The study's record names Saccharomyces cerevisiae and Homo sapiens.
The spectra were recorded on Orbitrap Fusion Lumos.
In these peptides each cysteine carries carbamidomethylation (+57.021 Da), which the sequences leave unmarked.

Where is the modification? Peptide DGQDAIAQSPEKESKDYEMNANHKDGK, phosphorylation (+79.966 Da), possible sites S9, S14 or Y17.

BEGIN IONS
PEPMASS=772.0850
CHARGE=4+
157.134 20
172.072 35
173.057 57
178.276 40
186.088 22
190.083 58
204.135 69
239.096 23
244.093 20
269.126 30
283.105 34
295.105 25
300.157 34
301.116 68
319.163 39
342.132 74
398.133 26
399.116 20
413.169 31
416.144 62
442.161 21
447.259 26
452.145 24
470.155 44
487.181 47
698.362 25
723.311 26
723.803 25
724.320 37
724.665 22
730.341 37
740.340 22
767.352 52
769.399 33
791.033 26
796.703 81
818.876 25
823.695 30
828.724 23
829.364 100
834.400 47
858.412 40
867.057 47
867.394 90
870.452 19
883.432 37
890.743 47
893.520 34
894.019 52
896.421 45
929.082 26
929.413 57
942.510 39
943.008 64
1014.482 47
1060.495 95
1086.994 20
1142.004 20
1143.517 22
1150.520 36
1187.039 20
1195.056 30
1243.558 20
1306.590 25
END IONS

The site is S9, and the peptide is written DGQDAIAQS(+79.97)PEKESKDYEMNANHKDGK. The signal assigned to y14^2 at 818.876 and y18^2 at 1060.495 is compatible with S9 and not with S14. The observation of y14^2 at 818.876, y18^2 at 1060.495 and y11 at 1306.590 is consistent with S9 and inconsistent with Y17.

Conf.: confident, 98%
Annotation: 829.364: y21^3 | 1060.495: y18^2 | 867.394: y22^3 M+1 | 204.135: y2 | 301.116: b3 | 416.144: b4 | 929.413: y24^3 M+1 | 173.057: b2 | 890.743: y23^3 | 867.057: y22^3 | 1014.482: y9 | 487.181: b5 | 470.155: b5-NH3 | 319.163: y3 | 283.105: b3-H2O | 300.157: internal-DAI | 769.399: y7 | 447.259: y4 | 929.082: y24^3 | 398.133: b4-H2O | 818.876: y14^2 | 698.362: y6 | 1306.590: y11 | 186.088: internal-GQ | 1143.517: y10 | 399.116: b4-NH3 | 244.093: internal-QD